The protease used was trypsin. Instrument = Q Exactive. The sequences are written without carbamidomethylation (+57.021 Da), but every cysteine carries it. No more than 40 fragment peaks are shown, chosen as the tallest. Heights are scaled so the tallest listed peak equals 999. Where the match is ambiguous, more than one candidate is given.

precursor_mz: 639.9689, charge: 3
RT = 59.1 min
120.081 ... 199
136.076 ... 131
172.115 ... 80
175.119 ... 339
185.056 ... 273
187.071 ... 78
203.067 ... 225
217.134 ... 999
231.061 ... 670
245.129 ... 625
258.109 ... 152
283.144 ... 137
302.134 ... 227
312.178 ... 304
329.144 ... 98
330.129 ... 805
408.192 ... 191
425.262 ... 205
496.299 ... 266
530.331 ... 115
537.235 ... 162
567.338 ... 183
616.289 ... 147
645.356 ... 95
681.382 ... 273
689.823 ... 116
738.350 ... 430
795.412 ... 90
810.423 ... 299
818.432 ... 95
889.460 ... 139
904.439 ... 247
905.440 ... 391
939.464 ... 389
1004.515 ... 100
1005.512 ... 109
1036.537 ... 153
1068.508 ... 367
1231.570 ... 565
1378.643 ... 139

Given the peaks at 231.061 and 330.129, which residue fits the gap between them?
The separation is 99.068, consistent with valine (V) at residue mass 99.068.

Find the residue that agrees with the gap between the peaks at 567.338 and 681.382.
Measured gap 114.044 versus residue mass 114.043: a match to asparagine (N).

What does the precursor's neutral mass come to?
It is 1916.885 Da, since (m/z − 1.00728) × 3 gives that value.

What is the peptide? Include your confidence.
1. DDVLPFYEEENAAIHR	confident, 99%

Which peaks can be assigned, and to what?
120.08 → imm F
136.08 → imm Y
175.12 → y1
203.07 → a2
217.13 → internal-PF-CO
231.06 → b2
245.13 → internal-PF
302.13 → a3
312.18 → y2
330.13 → b3
408.19 → internal-PFY
425.26 → y3
496.30 → y4
537.24 → internal-PFYE
567.34 → y5
616.29 → y10²⁺
681.38 → y6
689.82 → y11²⁺
738.35 → y12²⁺
810.42 → y7
939.46 → y8
1068.51 → y9
1231.57 → y10
1378.64 → y11
Apparently also in the isolation window: ADAAVAAGADVVGSDDLIER, charge 3, m/z 638.98; its peaks: b2 187.07, b3 258.11, b4 329.14, y4 530.33, y5 645.36, y8 904.44